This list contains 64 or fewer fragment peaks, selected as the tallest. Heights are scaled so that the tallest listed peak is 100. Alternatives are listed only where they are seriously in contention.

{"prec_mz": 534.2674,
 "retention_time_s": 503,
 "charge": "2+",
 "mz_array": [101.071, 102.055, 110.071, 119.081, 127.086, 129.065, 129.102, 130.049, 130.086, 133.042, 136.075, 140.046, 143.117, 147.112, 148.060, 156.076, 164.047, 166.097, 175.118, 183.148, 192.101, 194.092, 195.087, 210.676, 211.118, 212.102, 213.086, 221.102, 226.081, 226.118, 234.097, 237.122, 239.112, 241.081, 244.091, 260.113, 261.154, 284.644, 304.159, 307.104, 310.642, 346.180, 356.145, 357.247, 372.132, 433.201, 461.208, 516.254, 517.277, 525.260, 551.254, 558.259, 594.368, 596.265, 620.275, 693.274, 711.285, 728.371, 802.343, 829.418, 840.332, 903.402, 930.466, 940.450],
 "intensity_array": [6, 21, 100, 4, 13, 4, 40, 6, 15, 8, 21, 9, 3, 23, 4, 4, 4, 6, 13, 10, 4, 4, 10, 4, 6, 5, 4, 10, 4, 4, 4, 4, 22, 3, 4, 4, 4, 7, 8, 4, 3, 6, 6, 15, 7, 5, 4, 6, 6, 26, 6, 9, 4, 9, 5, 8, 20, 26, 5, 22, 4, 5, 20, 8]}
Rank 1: HTTPNC[Carbamidomethyl]PIK
Reliability: very strong
PTMs: carbamidomethylation on C6
Formula: C45H74N14O14S
Calculated monoisotopic mass: 1066.5230 Da
Mass error: -2.5 ppm
Matched intensity: 60%
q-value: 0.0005
From protein: Uncharacterized protein LOC116305672 (LOC116305672, A0A6P8IWP5)
Labelled peaks:
mz,ion
110.071,imm. H
129.102,y1-H2O
728.371,y6
525.260,parent-H2O++
147.112,y1
829.418,y7
239.112,b2
711.285,b6
930.466,y8
357.247,y3
130.086,y1-NH3
221.102,b2-H2O
693.274,b6-H2O
133.042,imm. C(cam)
372.132,internal PNC[Carbamidomethyl]
551.254,b5
356.145,b6++
517.277,y4
211.118,a2
903.402,b8-H2O
212.102,internal PN
461.208,b8++

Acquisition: Sample from Actinia fragacea. The digesting enzyme was trypsin. Fragmentation: HCD; instrument: Q Exactive HF.